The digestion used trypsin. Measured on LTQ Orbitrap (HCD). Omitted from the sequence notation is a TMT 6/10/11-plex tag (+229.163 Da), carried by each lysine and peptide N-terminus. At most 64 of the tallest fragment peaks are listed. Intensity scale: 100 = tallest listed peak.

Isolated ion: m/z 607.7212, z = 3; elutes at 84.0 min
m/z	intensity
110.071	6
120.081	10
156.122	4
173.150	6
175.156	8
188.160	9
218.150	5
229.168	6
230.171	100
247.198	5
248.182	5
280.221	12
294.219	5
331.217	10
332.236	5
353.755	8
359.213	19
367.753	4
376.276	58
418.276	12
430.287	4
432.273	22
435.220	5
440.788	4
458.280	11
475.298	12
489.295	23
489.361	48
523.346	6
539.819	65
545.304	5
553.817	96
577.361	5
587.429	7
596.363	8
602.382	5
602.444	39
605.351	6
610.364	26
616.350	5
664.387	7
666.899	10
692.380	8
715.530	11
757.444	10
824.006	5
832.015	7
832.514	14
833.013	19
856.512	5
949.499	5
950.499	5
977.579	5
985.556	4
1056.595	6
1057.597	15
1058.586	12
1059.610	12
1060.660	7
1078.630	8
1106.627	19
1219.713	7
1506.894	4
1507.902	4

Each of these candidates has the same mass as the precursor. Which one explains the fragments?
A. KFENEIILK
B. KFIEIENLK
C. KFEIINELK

A, peptide KFENEIILK. Matches among the b and y ions: 15 for A, 6 for B and 8 for C.

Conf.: confident
Fragment annotation:
120.081: Imm-F
230.171: intact tag
294.219: b_1++
367.753: b_2++
376.276: y_1+
432.273: b_3++
489.295: b_4++
489.361: y_2+
545.304: b_5-NH3++
553.817: b_5++
587.429: b_1+
602.444: y_3+
610.364: b_6++
666.899: b_7++
715.530: y_4+
977.579: b_4+
1078.630: a_5+
1106.627: b_5+
1219.713: b_6+